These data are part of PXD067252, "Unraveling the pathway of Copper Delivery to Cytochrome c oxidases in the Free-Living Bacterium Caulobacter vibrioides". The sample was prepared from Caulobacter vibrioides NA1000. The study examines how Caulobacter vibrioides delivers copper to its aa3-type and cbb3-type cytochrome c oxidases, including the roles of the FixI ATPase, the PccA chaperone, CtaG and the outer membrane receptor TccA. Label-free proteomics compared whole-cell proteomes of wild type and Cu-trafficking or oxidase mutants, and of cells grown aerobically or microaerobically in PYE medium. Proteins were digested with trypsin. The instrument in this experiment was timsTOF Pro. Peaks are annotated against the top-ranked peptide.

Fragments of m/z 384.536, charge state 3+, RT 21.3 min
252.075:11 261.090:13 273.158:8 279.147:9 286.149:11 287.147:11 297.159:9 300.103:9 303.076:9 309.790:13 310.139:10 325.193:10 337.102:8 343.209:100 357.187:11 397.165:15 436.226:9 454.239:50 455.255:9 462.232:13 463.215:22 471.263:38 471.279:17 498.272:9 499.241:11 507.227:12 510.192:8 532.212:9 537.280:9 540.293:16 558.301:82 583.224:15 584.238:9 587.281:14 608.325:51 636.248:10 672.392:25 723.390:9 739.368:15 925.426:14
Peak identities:
ion	m/z
y3+	343.209
y4+	471.263
y5+	608.325
y6+	739.368
y8+	925.426
y8++	463.215
y4-NH3+	454.239
MHQ internal	397.165
Proposed sequence: LLGEMHQPAR (99%)
Modifications: none
Molecular formula: C49H82N16O14S
Theoretical neutral mass: 1150.5917 Da
Intensity explained: 42%
Protein match: protein O-GlcNAc transferase (CCNA_01164, A0A0H3C799)
Protein's organism: Caulobacter vibrioides
Order taken from the database: G3-E4, P8-R10